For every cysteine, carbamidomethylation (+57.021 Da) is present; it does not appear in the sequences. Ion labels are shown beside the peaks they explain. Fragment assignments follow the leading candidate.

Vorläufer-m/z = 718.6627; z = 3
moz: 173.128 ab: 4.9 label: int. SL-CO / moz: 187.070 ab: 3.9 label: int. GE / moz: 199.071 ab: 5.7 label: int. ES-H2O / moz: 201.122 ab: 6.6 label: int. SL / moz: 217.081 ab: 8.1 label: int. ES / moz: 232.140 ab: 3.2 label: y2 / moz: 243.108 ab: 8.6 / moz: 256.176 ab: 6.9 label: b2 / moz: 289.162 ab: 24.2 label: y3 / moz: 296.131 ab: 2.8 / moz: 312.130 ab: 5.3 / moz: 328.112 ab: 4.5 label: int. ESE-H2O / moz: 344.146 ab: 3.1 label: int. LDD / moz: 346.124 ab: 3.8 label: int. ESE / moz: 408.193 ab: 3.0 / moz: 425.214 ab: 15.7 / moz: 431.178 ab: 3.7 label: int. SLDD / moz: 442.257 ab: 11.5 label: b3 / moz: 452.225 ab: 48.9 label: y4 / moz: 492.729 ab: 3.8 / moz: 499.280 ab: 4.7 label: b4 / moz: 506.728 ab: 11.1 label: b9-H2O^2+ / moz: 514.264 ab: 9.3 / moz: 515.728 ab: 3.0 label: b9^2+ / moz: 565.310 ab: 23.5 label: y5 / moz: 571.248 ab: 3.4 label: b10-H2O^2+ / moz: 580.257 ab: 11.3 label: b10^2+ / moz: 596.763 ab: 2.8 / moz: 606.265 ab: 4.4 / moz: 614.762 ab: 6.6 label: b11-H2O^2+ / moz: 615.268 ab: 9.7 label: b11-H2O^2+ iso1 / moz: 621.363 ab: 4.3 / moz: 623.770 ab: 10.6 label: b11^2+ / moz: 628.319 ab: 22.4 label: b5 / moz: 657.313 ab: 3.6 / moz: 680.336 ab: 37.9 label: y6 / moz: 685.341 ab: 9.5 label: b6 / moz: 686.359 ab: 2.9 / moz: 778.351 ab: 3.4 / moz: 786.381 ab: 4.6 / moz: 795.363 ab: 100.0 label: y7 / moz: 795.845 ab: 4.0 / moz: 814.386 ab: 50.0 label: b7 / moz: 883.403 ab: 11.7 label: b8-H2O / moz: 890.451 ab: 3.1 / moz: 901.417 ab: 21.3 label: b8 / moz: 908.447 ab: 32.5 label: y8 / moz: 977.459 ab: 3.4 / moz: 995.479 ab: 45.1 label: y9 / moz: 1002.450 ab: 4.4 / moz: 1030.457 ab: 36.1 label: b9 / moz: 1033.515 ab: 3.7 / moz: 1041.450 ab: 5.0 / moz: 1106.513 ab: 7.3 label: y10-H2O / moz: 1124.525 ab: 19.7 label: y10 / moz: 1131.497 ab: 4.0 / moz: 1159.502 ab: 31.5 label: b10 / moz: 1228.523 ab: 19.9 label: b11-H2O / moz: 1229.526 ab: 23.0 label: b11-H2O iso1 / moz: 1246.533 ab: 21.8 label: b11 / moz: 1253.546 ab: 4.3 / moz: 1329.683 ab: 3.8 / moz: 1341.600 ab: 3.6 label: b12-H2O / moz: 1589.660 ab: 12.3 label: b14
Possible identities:
- RVWGEGESEESLDDIYGGR, probability 0.99
Modified residues: none; Formula: C91H136N26O35; Backbone bonds with an ion: 16 of 18; Source protein: Trehalose import ATP-binding protein SugC (sugC2, A0A0D8FRC8); Residues: 321-339; Taxon: Ferrimicrobium acidiphilum; Precursor neutral mass: 2152.966 Da

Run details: Species: Ferrimicrobium acidiphilum DSM 19497. Experimental condition: strain: DSM 19497; material: cells. Protein cleavage by trypsin. Which instrument and fragmentation? Orbitrap Fusion and HCD.